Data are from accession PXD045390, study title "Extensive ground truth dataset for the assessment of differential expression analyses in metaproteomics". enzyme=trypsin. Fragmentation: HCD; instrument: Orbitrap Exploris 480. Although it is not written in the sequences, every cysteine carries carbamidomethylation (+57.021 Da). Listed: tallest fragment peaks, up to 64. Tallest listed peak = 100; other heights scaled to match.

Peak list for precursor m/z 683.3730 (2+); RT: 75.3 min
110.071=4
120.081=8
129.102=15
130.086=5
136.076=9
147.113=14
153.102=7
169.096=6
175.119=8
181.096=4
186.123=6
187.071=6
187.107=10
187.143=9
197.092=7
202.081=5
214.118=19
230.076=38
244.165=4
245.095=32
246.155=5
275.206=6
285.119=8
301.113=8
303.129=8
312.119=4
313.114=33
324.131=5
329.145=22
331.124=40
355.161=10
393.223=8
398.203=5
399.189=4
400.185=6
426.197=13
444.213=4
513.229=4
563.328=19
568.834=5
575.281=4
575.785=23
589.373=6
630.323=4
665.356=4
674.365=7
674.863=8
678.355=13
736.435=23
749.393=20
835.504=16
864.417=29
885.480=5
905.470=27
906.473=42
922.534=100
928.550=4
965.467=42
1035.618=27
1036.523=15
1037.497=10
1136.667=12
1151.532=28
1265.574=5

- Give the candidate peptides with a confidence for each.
  DNTISVFNSLKK
Assignment confidence: 0.99

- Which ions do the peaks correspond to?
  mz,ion
120.081,F immonium
129.102,y1-H2O
130.086,y1-NH3
147.113,y1
169.096,int. SV-H2O
187.107,int. SV
202.081,a2
230.076,b2
275.206,y2
303.129,a3
313.114,b3-H2O
331.124,b3
426.197,b4-H2O
444.213,b4
513.229,b5-H2O
568.834,y10^2
589.373,y5
674.365,p-H2O^2
674.863,p-NH3^2
736.435,y6
835.504,y7
922.534,y8
1035.618,y9
1136.667,y10
Probably mixed in: VNDATDADGLFAR, 2+, precursor 682.83. Ions: y1 175.119, b2 214.118, y2 246.155, b3 329.145, y3 393.223, b4 400.185, y5 563.328, y6 678.355, y7 749.393, y8 864.417, y9 965.467, y11 1151.532, y12 1265.574